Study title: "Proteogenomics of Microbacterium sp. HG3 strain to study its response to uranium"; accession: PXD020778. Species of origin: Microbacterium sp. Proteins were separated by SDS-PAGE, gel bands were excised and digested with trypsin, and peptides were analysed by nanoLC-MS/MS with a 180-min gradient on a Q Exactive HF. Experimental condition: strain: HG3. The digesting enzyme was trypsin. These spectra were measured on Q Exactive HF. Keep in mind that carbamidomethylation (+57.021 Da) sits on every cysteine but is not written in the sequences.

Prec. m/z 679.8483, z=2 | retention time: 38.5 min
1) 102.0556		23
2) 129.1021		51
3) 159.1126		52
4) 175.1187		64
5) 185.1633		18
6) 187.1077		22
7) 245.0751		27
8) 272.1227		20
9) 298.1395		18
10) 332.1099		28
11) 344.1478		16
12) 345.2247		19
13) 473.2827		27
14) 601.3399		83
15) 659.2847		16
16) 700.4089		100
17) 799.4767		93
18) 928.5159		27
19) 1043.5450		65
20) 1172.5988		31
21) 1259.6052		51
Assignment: VSEDEVVQQAVR, 0.99
Mods: none | Monoisotopic mass: 1357.6838 Da | Mass error: -1.3 ppm | Share of listed intensity explained: 82% | Order not fixed by the main ion series: V1-S2, A10-V11
Ion assignments:
175.1187: y1
345.2247: y3
473.2827: y4
601.3399: y5
700.4089: y6
799.4767: y7
928.5159: y8
1043.5450: y9
1172.5988: y10
187.1077: b2
659.2847: b6
298.1395: b3-H2O
159.1126: a2
245.0751: ED internal
332.1099: SED internal
102.0556: imm E